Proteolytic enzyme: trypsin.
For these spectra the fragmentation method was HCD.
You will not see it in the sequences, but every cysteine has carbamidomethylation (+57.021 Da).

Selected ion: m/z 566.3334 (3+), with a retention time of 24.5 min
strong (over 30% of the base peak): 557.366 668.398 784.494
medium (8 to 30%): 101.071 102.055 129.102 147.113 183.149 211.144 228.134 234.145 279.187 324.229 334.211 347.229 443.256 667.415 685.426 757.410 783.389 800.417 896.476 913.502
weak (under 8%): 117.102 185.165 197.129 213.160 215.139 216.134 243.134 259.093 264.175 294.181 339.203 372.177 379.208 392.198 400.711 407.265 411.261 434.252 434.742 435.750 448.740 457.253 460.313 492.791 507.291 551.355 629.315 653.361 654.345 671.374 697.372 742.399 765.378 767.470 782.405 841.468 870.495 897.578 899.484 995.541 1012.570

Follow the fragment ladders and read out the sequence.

The precursor is at m/z 566.3334, its charge is 3+, and its neutral mass is 1695.978 Da.

y ions, from the C-terminus, starting at water plus a proton (19.018):
y1 147.113: +128.095 = K
y2 234.145: +87.032 = S
y3 347.229: +113.084 = L/I
y4 460.313: +113.084 = L/I
y5 557.366: +97.053 = P
y6 685.426: +128.060 = Q
y7 784.494: +99.068 = V
y8 897.578: +113.084 = L/I
Remainder from the last y ion to MH+: 799.41 = a gap, not read here

b ladder as read from the N-terminus, with a proton (1.007) as the base:
b 671.374: +670.367 = a gap, not read here
b 800.417: +129.043 = E
b 913.502: +113.085 = L/I
b 1012.570: +99.068 = V

So far the sequence reads [gap 670.367]ELVQPLLSK, with masses in place of the unread parts. L stands for leucine or isoleucine, which have the same mass.

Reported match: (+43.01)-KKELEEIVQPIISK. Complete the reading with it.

Gap 670.367 -> (+43.01)-KKELE (670.365)
Its calculated mass is 1695.977 Da, and the precursor gives 1695.978.

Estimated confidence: 98%
What each peak is:
557.366	y5
668.398	y6-NH3
784.494	y7
347.229	y3
234.145	y2
685.426	y6
800.417	b6
129.102	y1-H2O
667.415	y6-H2O
211.144	int PI
228.134	int VQ
913.502	b7
783.389	b6-NH3
896.476	b7-NH3
334.211	y6-H2O^2
279.187	y5^2
324.229	int PII
101.071	imm. Q
183.149	int PI-CO
147.113	y1
102.055	imm. E
457.253	b7^2
400.711	b6^2
215.139	int EL-CO
243.134	int EL
897.578	y8
460.313	y4
185.165	int IV-CO
448.740	b7-NH3^2
392.198	b6-NH3^2
1012.570	b8
216.134	y2-H2O
995.541	b8-NH3
411.261	int PIIS
372.177	int ELE
671.374	b5
259.093	int EE
653.361	b5-H2O
654.345	b5-NH3
767.470	y7-NH3
782.405	b6-H2O
339.203	int QPI
213.160	int IV